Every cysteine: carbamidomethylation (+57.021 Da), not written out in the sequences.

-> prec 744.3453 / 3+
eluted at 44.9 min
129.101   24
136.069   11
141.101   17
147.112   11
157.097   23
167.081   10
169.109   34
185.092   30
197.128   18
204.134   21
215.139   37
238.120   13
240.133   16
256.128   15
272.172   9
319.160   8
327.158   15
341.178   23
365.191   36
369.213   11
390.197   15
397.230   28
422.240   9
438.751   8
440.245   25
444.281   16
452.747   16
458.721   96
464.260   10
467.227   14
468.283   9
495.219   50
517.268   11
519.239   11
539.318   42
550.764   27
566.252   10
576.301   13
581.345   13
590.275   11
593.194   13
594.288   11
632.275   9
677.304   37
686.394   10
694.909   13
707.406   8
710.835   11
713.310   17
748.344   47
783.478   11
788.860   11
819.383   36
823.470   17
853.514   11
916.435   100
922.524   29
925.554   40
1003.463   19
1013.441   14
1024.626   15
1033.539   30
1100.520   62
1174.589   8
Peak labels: 129.101 is y1-H2O; 147.112 is y1; 157.097 is internal PS-CO; 167.081 is internal PS-H2O; 185.092 is internal PS; 197.128 is b2; 204.134 is y2; 238.120 is internal PSA-H2O; 240.133 is internal APA; 256.128 is internal PSA; 319.160 is y3; 369.213 is internal PSAL; 390.197 is y4; 458.721 is y10^2; 468.283 is b5; 519.239 is y5; 539.318 is b6; 550.764 is y12^2; 590.275 is y6; 593.194 is internal PAS[Phospho]QE; 677.304 is y7; 707.406 is b8; 748.344 is y8; 819.383 is y9; 916.435 is y10; 1003.463 is y11; 1100.520 is y12
Assignment: VPSALAPAS[Phospho]QEPSPAASAEADGK
Est. probability: 0.99
Formula: C91H148N25O38P
Cleavages seen: 16 of 22
Source protein: Dynamin-1-like protein (DNM1L, O00429)

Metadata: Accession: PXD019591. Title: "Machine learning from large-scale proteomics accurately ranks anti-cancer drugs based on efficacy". Species sampled: Homo sapiens. Sample conditions: material: cancer cell line. Protease: trypsin. The spectra were recorded on Q Exactive Plus.